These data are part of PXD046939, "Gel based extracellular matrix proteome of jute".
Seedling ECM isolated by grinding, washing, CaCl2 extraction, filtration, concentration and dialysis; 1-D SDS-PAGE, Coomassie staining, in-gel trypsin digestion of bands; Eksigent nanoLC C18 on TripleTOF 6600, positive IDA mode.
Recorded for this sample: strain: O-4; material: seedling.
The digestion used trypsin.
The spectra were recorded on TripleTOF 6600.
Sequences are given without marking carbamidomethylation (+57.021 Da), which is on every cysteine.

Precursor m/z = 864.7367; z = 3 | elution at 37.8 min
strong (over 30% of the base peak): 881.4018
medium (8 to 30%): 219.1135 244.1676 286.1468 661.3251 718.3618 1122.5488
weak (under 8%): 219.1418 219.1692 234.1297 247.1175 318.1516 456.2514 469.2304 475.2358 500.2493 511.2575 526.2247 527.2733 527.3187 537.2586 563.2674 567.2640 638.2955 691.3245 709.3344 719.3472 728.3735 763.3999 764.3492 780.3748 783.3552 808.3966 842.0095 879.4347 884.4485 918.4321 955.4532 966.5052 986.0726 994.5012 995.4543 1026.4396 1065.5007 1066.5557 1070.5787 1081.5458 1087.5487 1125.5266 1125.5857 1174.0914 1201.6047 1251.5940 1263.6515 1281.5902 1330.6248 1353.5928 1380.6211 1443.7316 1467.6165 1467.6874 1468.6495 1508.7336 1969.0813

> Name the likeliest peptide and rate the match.
M[Oxidation]VAAGAEHTAAVSEEGALYGWGWGR
Match confidence: 99%

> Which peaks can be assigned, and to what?
475.2358 y4; 661.3251 y5; 718.3618 y6; 881.4018 y7; 994.5012 y8; 1065.5007 y9; 1122.5488 y10; 1251.5940 y11; 1380.6211 y12; 1467.6874 y13; 247.1175 b2; 318.1516 b3; 783.3552 b8; 955.4532 b10; 1026.4396 b11; 1125.5266 b12; 563.2674 b12++; 764.3492 b16++; 719.3472 b8-CH4SO; 469.2304 b10-H2O++; 219.1135 a2

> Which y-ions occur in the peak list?
y4, y5, y6, y7, y8, y9, y10, y11, y12 and y13.

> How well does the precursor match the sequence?
Expected m/z 864.7361; deviation +0.8 ppm.

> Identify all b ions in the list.
b2, b3, b8, b10, b11, b12 and b16.